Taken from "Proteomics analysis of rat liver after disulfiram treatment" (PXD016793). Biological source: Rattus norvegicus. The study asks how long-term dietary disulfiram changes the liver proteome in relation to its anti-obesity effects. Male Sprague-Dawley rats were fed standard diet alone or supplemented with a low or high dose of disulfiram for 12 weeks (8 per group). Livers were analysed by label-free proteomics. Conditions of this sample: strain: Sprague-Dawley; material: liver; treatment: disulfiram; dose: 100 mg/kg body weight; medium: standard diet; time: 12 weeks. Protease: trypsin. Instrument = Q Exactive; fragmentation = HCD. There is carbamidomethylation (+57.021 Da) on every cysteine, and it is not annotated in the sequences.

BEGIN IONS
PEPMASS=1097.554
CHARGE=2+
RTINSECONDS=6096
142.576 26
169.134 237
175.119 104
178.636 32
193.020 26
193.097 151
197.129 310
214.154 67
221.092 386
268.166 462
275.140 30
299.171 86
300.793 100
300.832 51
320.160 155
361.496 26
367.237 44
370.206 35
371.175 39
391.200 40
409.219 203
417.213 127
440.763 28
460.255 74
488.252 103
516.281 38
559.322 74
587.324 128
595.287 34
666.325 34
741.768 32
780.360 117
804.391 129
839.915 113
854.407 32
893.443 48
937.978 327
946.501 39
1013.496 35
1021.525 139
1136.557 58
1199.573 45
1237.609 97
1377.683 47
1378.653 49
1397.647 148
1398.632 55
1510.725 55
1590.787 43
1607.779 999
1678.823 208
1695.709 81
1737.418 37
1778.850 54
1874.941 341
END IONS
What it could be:
1. GYVPVAPICTDKINAADYAR - 99%
Modified residues: only the fixed ones | Molecular formula: C97H152N26O30S | Calculated mass: 2193.0888 Da | Explained intensity: 82% | Backbone bonds with an ion: 16 of 19 | Precursor neutral mass: 2193.093 Da
Ion assignments: [(1607.779, "y14"), (268.166, "int. PVA"), (221.092, "b2"), (1874.941, "y17"), (937.978, "y17++"), (197.129, "int. VP"), (169.134, "int. VP-CO"), (1678.823, "y15"), (409.219, "y3"), (320.160, "b3"), (193.097, "a2"), (1397.647, "y12"), (1021.525, "y9"), (804.391, "y14++"), (587.324, "b6"), (417.213, "b4"), (780.360, "y7"), (839.915, "y15++"), (175.119, "y1"), (1237.609, "y11"), (299.171, "int. INA"), (559.322, "a6"), (1136.557, "y10"), (1510.725, "y13"), (893.443, "y8"), (1590.787, "y14-NH3"), (371.175, "int. PIC"), (516.281, "b5"), (370.206, "int. INAA"), (666.325, "y6"), (595.287, "y5")]